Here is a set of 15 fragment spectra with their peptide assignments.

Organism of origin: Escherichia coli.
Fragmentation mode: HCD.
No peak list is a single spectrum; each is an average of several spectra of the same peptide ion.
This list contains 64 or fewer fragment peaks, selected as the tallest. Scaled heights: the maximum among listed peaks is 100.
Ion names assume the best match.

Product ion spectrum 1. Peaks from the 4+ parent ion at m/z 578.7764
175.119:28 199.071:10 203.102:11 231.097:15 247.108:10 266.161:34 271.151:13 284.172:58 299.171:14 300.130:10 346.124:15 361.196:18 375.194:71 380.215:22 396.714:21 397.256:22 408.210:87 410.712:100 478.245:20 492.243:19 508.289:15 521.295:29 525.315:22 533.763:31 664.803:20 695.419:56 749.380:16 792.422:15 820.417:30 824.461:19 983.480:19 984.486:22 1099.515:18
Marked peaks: 284.17 -> y2 | 397.26 -> y3 | 525.32 -> y4 | 695.42 -> y6 | 824.46 -> y7 | 984.49 -> y8 | 1099.52 -> y9 | 271.15 -> b2 | 408.21 -> b3 | 521.30 -> b4 | 749.38 -> b7 | 375.19 -> b7++ | 820.42 -> b8 | 410.71 -> b8++ | 983.48 -> b9 | 492.24 -> b9++ | 664.80 -> b12++ | 266.16 -> y2-H2O | 508.29 -> y4-NH3 | 533.76 -> b10-H2O++ | 380.22 -> a3 | 792.42 -> a8 | 203.10 -> TE-CO internal | 231.10 -> TE internal | 299.17 -> GIQ internal | 300.13 -> GGNA internal | 346.12 -> TED internal
Proposed sequence: RNHIGGNAYTEDC(cam)EGIQIHK
How sure: secure
Modifications: carbamidomethylation on C13
Theoretical neutral mass: 2311.0764 Da
Share of listed intensity explained: 88%
Protein: UDP-galactopyranose mutase (glf, P37747)
Location: 33-52
Protein's organism: Escherichia coli
Order taken from the database: R1-N2, G5-N7, T10-E11, G15-I16, H19-K20

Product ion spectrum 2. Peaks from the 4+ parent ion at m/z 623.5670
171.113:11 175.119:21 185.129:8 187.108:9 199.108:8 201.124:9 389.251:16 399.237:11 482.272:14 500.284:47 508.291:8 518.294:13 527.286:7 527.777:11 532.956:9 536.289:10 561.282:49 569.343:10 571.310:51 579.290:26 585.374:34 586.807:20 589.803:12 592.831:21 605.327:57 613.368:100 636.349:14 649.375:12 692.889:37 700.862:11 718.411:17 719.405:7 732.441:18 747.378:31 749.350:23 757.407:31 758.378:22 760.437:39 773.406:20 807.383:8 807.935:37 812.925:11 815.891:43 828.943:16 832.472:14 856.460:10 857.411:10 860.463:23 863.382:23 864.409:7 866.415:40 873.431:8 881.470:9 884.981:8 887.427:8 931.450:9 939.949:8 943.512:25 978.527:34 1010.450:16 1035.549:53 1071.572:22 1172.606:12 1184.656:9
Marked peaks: 175.12 -> y1 | 389.25 -> y3 | 518.29 -> y4 | 605.33 -> y5 | 718.41 -> y6 | 881.47 -> y7 | 978.53 -> y8 | 1035.55 -> y9 | 1172.61 -> y10 | 586.81 -> y10++ | 700.86 -> y12++ | 758.38 -> y13++ | 815.89 -> y14++ | 866.42 -> y15++ | 939.95 -> y16++ | 399.24 -> b3 | 500.28 -> b4 | 613.37 -> b5 | 760.44 -> b6 | 887.43 -> b15++ | 807.38 -> y14-NH3++ | 857.41 -> y15-H2O++ | 482.27 -> b4-H2O | 585.37 -> a5 | 732.44 -> a6 | 201.12 -> IS internal | 719.41 -> y6 13C
Proposed sequence: RIETLFTN(deam)DLDHGPYISETLR
How sure: secure
Modifications: deamidation on N8
Theoretical neutral mass: 2490.2391 Da
Share of listed intensity explained: 51%
Protein: DNA-directed RNA polymerase subunit beta (rpoB, P0A8V2)
Location: 332-352
Protein's organism: Escherichia coli
Order taken from the database: R1-E3, L10-D11, T19-L20

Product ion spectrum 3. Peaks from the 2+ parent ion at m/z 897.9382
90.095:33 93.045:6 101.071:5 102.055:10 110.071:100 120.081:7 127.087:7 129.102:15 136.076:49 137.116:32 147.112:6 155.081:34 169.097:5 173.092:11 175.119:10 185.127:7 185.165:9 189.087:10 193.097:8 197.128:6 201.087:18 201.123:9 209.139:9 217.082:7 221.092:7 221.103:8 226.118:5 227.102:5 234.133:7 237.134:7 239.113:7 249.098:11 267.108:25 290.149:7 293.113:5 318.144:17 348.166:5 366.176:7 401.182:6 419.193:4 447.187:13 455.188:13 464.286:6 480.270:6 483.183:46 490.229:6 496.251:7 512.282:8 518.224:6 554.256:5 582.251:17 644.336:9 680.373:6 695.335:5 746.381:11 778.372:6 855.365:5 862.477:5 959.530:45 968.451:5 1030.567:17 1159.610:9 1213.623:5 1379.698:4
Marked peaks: 147.11 -> y1 | 512.28 -> y4 | 1213.62 -> y10 | 201.09 -> b2 | 483.18 -> b4 | 582.25 -> b5 | 695.34 -> b6 | 129.10 -> y1-H2O | 778.37 -> b7-H2O | 102.06 -> a1 | 173.09 -> a2 | 455.19 -> a4 | 554.26 -> a5 | 348.17 -> HEV-H2O internal | 366.18 -> HEV internal | 110.07 -> Imm-H
Proposed sequence: (ac)-SAEH(ox)VLTMLNEHEVK
How sure: probable
Modifications: acetylation on the N-terminus and oxidation on H4
Theoretical neutral mass: 1793.8618 Da
Share of listed intensity explained: 34%
Protein: Glutamine synthetase (glnA, P0A9C5)
Location: 2-16
Protein's organism: Escherichia coli
Order taken from the database: S1-A2, E3-H4, T7-E11, H12-V14

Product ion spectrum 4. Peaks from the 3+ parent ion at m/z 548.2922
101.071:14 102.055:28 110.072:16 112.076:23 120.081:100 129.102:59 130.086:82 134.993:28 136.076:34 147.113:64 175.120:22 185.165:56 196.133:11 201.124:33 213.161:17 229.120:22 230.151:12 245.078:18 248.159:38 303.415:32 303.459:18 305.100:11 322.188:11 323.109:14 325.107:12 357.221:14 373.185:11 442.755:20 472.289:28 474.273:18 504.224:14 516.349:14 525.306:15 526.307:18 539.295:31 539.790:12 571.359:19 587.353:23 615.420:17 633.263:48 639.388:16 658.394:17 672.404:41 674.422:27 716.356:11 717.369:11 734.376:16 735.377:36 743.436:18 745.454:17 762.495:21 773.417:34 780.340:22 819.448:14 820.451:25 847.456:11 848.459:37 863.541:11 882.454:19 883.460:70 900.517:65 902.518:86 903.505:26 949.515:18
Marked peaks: 147.11 -> y1 | 516.35 -> y4 | 615.42 -> y5 | 762.50 -> y6 | 863.54 -> y7 | 373.19 -> b3 | 504.22 -> b4 | 633.26 -> b5 | 780.34 -> b6 | 129.10 -> y1-H2O | 130.09 -> y1-NH3 | 745.45 -> y6-NH3 | 735.38 -> y12-NH3++ | 101.07 -> Imm-Q | 102.06 -> Imm-E | 120.08 -> Imm-F
Proposed sequence: RTDMEFTFVQLKK
How sure: secure
Modifications: none
Theoretical neutral mass: 1641.8549 Da
Share of listed intensity explained: 32%
Order taken from the database: R1-D3, Q10-K12

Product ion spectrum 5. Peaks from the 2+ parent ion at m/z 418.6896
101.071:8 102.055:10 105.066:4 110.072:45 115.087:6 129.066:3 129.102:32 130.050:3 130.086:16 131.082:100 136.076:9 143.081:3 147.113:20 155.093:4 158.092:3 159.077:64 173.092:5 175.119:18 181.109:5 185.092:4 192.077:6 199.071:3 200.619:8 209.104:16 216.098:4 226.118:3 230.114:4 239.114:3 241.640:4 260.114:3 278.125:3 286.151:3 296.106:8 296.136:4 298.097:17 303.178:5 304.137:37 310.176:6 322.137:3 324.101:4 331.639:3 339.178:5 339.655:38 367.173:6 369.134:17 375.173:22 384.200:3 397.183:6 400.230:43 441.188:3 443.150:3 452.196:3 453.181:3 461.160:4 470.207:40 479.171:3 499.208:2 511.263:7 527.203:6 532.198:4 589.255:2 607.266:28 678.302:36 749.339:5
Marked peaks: 147.11 -> y1 | 310.18 -> y2 | 470.21 -> y3 | 607.27 -> y4 | 304.14 -> y4++ | 678.30 -> y5 | 339.66 -> y5++ | 749.34 -> y6 | 375.17 -> y6++ | 159.08 -> b2 | 230.11 -> b3 | 367.17 -> b4 | 527.20 -> b5 | 129.10 -> y1-H2O | 130.09 -> y1-NH3 | 452.20 -> y3-H2O | 453.18 -> y3-NH3 | 589.26 -> y4-H2O | 131.08 -> a2 | 339.18 -> a4 | 499.21 -> a5 | 115.09 -> AA-CO internal | 143.08 -> AA internal | 181.11 -> AH-CO internal | 209.10 -> AH internal | 296.11 -> C(cam)Y-CO internal | 298.10 -> HC(cam) internal | 324.10 -> C(cam)Y internal | 369.13 -> AHC(cam) internal | 461.16 -> HC(cam)Y internal | 532.20 -> AHC(cam)Y internal | 110.07 -> Imm-H | 136.08 -> Imm-Y
Proposed sequence: SAAHC(cam)YK
How sure: secure
Modifications: carbamidomethylation on C5
Theoretical neutral mass: 835.3647 Da
Share of listed intensity explained: 77%
Order taken from the database: none

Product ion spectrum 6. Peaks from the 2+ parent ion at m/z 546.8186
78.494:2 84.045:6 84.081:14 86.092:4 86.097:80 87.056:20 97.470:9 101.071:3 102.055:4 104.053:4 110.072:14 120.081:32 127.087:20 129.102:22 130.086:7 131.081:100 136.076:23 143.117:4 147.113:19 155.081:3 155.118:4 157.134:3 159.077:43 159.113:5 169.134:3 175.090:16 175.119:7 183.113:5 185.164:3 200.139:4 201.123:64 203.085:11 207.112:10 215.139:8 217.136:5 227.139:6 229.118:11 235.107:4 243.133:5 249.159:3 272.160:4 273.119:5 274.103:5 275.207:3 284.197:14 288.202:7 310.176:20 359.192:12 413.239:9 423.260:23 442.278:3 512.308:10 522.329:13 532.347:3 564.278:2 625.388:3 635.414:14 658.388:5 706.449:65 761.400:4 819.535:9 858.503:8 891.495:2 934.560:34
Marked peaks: 147.11 -> y1 | 310.18 -> y2 | 423.26 -> y3 | 522.33 -> y4 | 635.41 -> y5 | 706.45 -> y6 | 819.54 -> y7 | 934.56 -> y8 | 159.08 -> b2 | 274.10 -> b3 | 129.10 -> y1-H2O | 130.09 -> y1-NH3 | 131.08 -> a2 | 201.12 -> N(deam)I-CO internal | 229.12 -> N(deam)I internal | 284.20 -> ALV internal | 413.24 -> N(deam)IAL internal | 84.08 -> Imm-K-NH3 | 86.10 -> Imm-L/I | 136.08 -> Imm-Y
Proposed sequence: SAN(deam)IALVLYK
How sure: secure
Modifications: deamidation on N3
Theoretical neutral mass: 1091.6227 Da
Share of listed intensity explained: 66%
Protein: Large ribosomal subunit protein uL2 (rplB, P60422)
Location: 88-97
Protein's organism: Escherichia coli
Order taken from the database: S1-A2

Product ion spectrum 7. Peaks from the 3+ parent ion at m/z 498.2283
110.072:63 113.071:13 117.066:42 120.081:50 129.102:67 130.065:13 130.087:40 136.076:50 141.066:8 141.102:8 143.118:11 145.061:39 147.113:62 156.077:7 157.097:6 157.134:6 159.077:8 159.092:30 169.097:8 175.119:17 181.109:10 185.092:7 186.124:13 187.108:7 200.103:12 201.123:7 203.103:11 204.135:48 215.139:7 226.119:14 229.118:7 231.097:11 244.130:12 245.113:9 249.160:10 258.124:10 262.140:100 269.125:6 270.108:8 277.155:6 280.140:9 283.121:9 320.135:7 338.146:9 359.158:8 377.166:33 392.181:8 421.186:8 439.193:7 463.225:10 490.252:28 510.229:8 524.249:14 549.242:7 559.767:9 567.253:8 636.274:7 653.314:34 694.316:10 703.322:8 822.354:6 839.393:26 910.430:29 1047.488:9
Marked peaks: 147.11 -> y1 | 262.14 -> y2 | 377.17 -> y3 | 490.25 -> y4 | 653.31 -> y5 | 839.39 -> y6 | 910.43 -> y7 | 1047.49 -> y8 | 524.25 -> y8++ | 559.77 -> y9++ | 703.32 -> y12++ | 145.06 -> b2 | 129.10 -> y1-H2O | 130.09 -> y1-NH3 | 244.13 -> y2-H2O | 245.11 -> y2-NH3 | 359.16 -> y3-H2O | 694.32 -> y12-H2O++ | 283.12 -> b6-H2O++ | 636.27 -> b7-H2O | 822.35 -> b8-H2O | 117.07 -> a2 | 141.07 -> GT-H2O internal | 159.08 -> GT internal | 201.12 -> LD-CO internal | 203.10 -> TE-CO internal | 229.12 -> LD internal | 231.10 -> TE internal | 249.16 -> YL-CO internal | 258.12 -> AW internal | 277.16 -> YL internal | 280.14 -> AHA internal | 320.14 -> EAH-H2O internal | 338.15 -> EAH internal | 392.18 -> YLD internal | 421.19 -> AWY internal | 439.19 -> TEAH internal | 110.07 -> Imm-H | 136.08 -> Imm-Y | 159.09 -> Imm-W
Proposed sequence: SGTEAHAWYLDDK
How sure: secure
Modifications: none
Theoretical neutral mass: 1491.6630 Da
Share of listed intensity explained: 74%
Protein: Fe(3+) dicitrate transport protein FecA (fecA, P13036)
Location: 475-487
Protein's organism: Escherichia coli
Order taken from the database: T3-E4

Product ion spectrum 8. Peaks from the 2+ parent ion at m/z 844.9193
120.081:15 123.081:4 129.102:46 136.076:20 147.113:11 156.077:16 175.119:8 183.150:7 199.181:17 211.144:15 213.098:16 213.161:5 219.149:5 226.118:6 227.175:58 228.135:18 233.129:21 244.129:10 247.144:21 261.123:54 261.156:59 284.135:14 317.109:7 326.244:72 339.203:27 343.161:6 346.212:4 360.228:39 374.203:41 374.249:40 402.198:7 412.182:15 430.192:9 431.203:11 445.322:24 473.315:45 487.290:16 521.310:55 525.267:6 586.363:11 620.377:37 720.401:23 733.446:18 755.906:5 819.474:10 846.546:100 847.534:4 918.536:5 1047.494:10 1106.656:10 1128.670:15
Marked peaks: 156.08 -> y1 | 213.10 -> y2 | 284.14 -> y3 | 431.20 -> y4 | 1047.49 -> y10 | 317.11 -> b4 | 430.19 -> b5 | 412.18 -> b5-H2O | 525.27 -> b6-H2O | 402.20 -> a5 | 120.08 -> Imm-F
Proposed sequence: SDGGLLVTLAEMAFAGH
How sure: probable
Modifications: none
Theoretical neutral mass: 1687.8240 Da
Share of listed intensity explained: 11%
Protein: Phosphoribosylformylglycinamidine synthase (purL, P15254)
Location: 886-902
Protein's organism: Escherichia coli
Order taken from the database: S1-G4, L6-V7, T8-A13

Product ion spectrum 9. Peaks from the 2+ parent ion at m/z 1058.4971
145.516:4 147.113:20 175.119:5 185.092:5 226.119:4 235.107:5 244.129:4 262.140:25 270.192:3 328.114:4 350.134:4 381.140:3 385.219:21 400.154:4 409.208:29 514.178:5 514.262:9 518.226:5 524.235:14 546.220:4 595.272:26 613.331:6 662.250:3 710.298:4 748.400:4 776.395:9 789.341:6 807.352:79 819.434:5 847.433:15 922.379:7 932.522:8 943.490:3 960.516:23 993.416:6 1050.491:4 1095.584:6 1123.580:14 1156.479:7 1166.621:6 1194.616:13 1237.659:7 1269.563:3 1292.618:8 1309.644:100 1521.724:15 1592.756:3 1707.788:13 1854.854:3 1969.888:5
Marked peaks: 147.11 -> y1 | 262.14 -> y2 | 409.21 -> y3 | 524.24 -> y4 | 595.27 -> y5 | 710.30 -> y6 | 807.35 -> y7 | 922.38 -> y8 | 993.42 -> y9 | 1156.48 -> y10 | 1269.56 -> y11 | 270.19 -> b2 | 385.22 -> b3 | 514.26 -> b4 | 613.33 -> b5 | 776.40 -> b6 | 847.43 -> b7 | 960.52 -> b8 | 1123.58 -> b9 | 1194.62 -> b10 | 1309.64 -> b11 | 1521.72 -> b13 | 1592.76 -> b14 | 1707.79 -> b15 | 1854.85 -> b16 | 1969.89 -> b17 | 244.13 -> y2-H2O | 789.34 -> y7-H2O | 943.49 -> b8-NH3 | 1292.62 -> b11-NH3 | 748.40 -> a6 | 819.43 -> a7 | 932.52 -> a8 | 1095.58 -> a9 | 1166.62 -> a10 | 235.11 -> YA internal | 328.11 -> DPD internal | 350.13 -> YAD internal | 546.22 -> PDADF internal
Proposed sequence: RLDEVYALYADPDADFDK
How sure: secure
Modifications: none
Theoretical neutral mass: 2114.9797 Da
Share of listed intensity explained: 92%
Protein: Energy-dependent translational throttle protein EttA (ettA, P0A9W3)
Location: 103-120
Protein's organism: Escherichia coli
Order taken from the database: R1-L2

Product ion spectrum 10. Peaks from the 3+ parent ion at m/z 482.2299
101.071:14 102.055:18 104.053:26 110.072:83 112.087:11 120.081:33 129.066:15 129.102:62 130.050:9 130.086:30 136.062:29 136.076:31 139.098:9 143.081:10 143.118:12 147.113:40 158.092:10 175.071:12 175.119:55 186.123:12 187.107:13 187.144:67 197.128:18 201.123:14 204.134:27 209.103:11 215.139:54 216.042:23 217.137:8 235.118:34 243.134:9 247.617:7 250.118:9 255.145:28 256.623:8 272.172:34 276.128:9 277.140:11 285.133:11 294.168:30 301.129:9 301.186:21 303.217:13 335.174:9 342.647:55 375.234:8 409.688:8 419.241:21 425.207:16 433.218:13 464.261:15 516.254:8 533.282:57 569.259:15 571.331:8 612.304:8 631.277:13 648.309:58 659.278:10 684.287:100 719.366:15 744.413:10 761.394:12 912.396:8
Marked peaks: 175.12 -> y1 | 272.17 -> y2 | 419.24 -> y3 | 533.28 -> y4 | 648.31 -> y5 | 761.39 -> y6 | 294.17 -> b2 | 425.21 -> b3 | 256.62 -> b4++ | 569.26 -> b5 | 285.13 -> b5++ | 684.29 -> b6 | 342.65 -> b6++ | 912.40 -> b8 | 158.09 -> y1-NH3 | 255.15 -> y2-NH3 | 516.25 -> y4-NH3 | 631.28 -> y5-NH3 | 277.14 -> b2-NH3 | 247.62 -> b4-H2O++ | 276.13 -> b5-H2O++ | 104.05 -> Imm-M | 110.07 -> Imm-H | 112.09 -> Imm-R-NH3 | 120.08 -> Imm-F
Proposed sequence: RHMSGDIDNFPR
How sure: secure
Modifications: none
Theoretical neutral mass: 1443.6677 Da
Share of listed intensity explained: 49%
Protein: Luciferase-like monooxygenase (yhbW, P0ADV5)
Location: 126-137
Protein's organism: Escherichia coli
Order taken from the database: R1-H2

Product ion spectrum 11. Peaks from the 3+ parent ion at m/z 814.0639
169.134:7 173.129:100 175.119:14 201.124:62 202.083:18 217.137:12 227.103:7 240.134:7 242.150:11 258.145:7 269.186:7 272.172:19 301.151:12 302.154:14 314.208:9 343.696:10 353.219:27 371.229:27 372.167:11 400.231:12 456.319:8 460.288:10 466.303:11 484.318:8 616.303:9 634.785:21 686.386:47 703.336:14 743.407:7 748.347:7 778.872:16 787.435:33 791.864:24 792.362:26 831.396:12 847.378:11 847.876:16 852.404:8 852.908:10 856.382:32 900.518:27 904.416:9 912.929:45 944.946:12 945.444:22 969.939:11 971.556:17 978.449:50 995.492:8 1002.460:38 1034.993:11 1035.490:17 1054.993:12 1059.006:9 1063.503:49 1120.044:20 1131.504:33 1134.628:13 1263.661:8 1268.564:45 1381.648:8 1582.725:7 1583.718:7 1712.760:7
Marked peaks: 175.12 -> y1 | 272.17 -> y2 | 400.23 -> y3 | 616.30 -> y5 | 703.34 -> y6 | 831.40 -> y7 | 945.44 -> y8 | 1002.46 -> y9 | 1131.50 -> y10 | 1268.56 -> y11 | 634.79 -> y11++ | 1381.65 -> y12 | 1583.72 -> y14 | 792.36 -> y14++ | 1712.76 -> y15 | 1035.49 -> y18++ | 201.12 -> b2 | 314.21 -> b3 | 371.23 -> b4 | 484.32 -> b5 | 847.88 -> y15-H2O++ | 969.94 -> y17-H2O++ | 1054.99 -> y19-H2O++ | 353.22 -> b4-H2O | 466.30 -> b5-H2O | 173.13 -> a2 | 456.32 -> a5 | 302.15 -> GLM internal
Proposed sequence: SIIGLMIESN(deam)IHEGNQSSEQPR
How sure: secure
Modifications: deamidation on N10
Theoretical neutral mass: 2439.1700 Da
Share of listed intensity explained: 50%
Protein: Phospho-2-dehydro-3-deoxyheptonate aldolase, Tyr-sensitive (aroF, P00888)
Location: 296-317
Protein's organism: Escherichia coli
Order taken from the database: S1-I2, M6-I7, S9-N10, S18-E19

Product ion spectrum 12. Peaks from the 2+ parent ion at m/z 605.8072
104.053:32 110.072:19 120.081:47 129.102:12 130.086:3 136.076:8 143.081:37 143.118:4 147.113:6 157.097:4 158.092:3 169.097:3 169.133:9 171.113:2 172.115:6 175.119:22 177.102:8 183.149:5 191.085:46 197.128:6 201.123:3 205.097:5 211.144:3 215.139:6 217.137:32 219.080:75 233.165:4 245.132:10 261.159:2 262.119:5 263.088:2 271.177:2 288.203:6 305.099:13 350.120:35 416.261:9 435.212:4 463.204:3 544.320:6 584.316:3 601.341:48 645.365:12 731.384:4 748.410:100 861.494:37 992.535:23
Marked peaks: 175.12 -> y1 | 288.20 -> y2 | 416.26 -> y4 | 544.32 -> y5 | 601.34 -> y6 | 748.41 -> y7 | 861.49 -> y8 | 992.54 -> y9 | 219.08 -> b2 | 350.12 -> b3 | 463.20 -> b4 | 158.09 -> y1-NH3 | 271.18 -> y2-NH3 | 584.32 -> y6-NH3 | 731.38 -> y7-NH3 | 191.09 -> a2 | 435.21 -> a4 | 177.10 -> FG-CO internal | 205.10 -> FG internal | 217.14 -> MI-CO internal | 233.17 -> IF-CO internal | 245.13 -> MI internal | 261.16 -> IF internal | 263.09 -> MM internal | 104.05 -> Imm-M | 120.08 -> Imm-F
Proposed sequence: SMMIFGQGAIR
How sure: secure
Modifications: none
Theoretical neutral mass: 1209.5998 Da
Share of listed intensity explained: 78%
Protein: Acyl-coenzyme A dehydrogenase (fadE, Q47146)
Location: 505-515
Protein's organism: Escherichia coli
Order taken from the database: S1-M2, G8-A9

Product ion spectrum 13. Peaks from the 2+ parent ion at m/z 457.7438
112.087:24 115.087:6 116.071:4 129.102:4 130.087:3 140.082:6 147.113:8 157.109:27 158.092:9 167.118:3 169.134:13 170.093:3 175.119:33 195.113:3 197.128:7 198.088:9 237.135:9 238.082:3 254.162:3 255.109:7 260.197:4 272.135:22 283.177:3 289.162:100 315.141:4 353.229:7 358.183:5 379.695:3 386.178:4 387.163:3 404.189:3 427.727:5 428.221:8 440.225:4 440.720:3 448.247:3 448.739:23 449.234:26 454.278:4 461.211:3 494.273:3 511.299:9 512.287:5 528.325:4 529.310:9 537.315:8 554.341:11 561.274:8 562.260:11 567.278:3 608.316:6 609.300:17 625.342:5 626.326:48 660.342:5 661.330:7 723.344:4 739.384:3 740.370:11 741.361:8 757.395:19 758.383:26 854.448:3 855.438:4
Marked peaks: 175.12 -> y1 | 289.16 -> y2 | 404.19 -> y3 | 461.21 -> y4 | 562.26 -> y5 | 661.33 -> y6 | 758.38 -> y7 | 379.70 -> y7++ | 254.16 -> b2 | 353.23 -> b3 | 454.28 -> b4 | 511.30 -> b5 | 626.33 -> b6 | 740.37 -> b7 | 157.11 -> y1-H2O | 158.09 -> y1-NH3 | 272.14 -> y2-NH3 | 386.18 -> y3-H2O | 387.16 -> y3-NH3 | 741.36 -> y7-NH3 | 237.14 -> b2-NH3 | 494.27 -> b5-NH3 | 608.32 -> b6-H2O | 609.30 -> b6-NH3 | 723.34 -> b7-NH3 | 448.74 -> prec-H2O++ | 449.23 -> prec-NH3++ | 169.13 -> PV-CO internal | 197.13 -> PV internal | 112.09 -> Imm-R-NH3
Proposed sequence: RPVTGN(deam)NR
How sure: secure
Modifications: deamidation on N6
Theoretical neutral mass: 913.4730 Da
Share of listed intensity explained: 72%
Protein: Large ribosomal subunit protein bL28 (rpmB, P0A7M2)
Location: 11-18
Protein's organism: Escherichia coli
Order taken from the database: none

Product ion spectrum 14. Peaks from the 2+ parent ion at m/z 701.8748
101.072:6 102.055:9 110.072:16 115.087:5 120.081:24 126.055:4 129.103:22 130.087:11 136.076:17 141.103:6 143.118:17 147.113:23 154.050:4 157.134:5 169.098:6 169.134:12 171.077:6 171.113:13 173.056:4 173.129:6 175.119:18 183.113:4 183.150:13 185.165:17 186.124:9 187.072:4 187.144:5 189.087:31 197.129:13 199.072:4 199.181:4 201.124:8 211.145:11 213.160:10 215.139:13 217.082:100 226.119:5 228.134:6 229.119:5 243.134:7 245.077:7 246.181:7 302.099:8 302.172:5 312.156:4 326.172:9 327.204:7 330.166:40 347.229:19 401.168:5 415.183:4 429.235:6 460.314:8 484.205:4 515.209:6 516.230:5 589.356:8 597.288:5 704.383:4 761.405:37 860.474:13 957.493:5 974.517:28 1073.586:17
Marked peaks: 147.11 -> y1 | 246.18 -> y2 | 347.23 -> y3 | 460.31 -> y4 | 589.36 -> y5 | 704.38 -> y6 | 761.41 -> y7 | 860.47 -> y8 | 974.52 -> y9 | 1073.59 -> y10 | 217.08 -> b2 | 330.17 -> b3 | 429.24 -> b4 | 129.10 -> y1-H2O | 130.09 -> y1-NH3 | 957.49 -> y9-NH3 | 199.07 -> b2-H2O | 312.16 -> b3-H2O | 189.09 -> a2 | 302.17 -> a3 | 173.06 -> GD internal | 173.13 -> TV-CO internal | 183.11 -> TV-H2O internal | 185.17 -> IV-CO internal | 187.14 -> IT-CO internal | 197.13 -> IT-H2O internal | 201.12 -> TV internal | 213.16 -> IV internal | 215.14 -> IT internal | 243.13 -> EI internal | 245.08 -> DE internal | 302.10 -> GDE internal | 327.20 -> IVN internal | 401.17 -> VGDE internal | 415.18 -> GDEI internal | 102.06 -> Imm-E
Proposed sequence: SEIVNVGDEITVK
How sure: secure
Modifications: none
Theoretical neutral mass: 1401.7351 Da
Share of listed intensity explained: 68%
Protein: Small ribosomal subunit protein bS1 (rpsA, P0AG67)
Location: 232-244
Protein's organism: Escherichia coli
Order taken from the database: S1-E2

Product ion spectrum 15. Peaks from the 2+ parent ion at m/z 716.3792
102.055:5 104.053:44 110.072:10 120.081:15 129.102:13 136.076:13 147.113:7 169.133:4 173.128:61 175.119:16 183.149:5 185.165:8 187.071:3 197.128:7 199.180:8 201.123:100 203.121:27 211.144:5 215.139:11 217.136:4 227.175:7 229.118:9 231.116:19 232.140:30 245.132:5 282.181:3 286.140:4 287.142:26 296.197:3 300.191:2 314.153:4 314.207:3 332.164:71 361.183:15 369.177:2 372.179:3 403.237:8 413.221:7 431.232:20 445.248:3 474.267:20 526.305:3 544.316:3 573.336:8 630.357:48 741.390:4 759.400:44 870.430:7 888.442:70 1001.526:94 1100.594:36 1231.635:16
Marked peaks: 175.12 -> y1 | 232.14 -> y2 | 361.18 -> y3 | 474.27 -> y4 | 573.34 -> y5 | 630.36 -> y6 | 759.40 -> y7 | 888.44 -> y8 | 1001.53 -> y9 | 1100.59 -> y10 | 1231.64 -> y11 | 201.12 -> b2 | 332.16 -> b3 | 431.23 -> b4 | 544.32 -> b5 | 741.39 -> y7-H2O | 870.43 -> y8-H2O | 314.15 -> b3-H2O | 413.22 -> b4-H2O | 526.31 -> b5-H2O | 173.13 -> a2 | 403.24 -> a4 | 187.07 -> EG internal | 203.12 -> MV-CO internal | 217.14 -> LM-CO internal | 231.12 -> MV internal | 245.13 -> LM internal | 286.14 -> EGV internal | 372.18 -> LEE internal | 102.06 -> Imm-E | 104.05 -> Imm-M
Proposed sequence: SLMVLEEGVIEGR
How sure: secure
Modifications: none
Theoretical neutral mass: 1430.7439 Da
Share of listed intensity explained: 83%
Protein: Magnesium-transporting ATPase, P-type 1 (mgtA, P0ABB8)
Location: 677-689
Protein's organism: Escherichia coli
Order taken from the database: S1-L2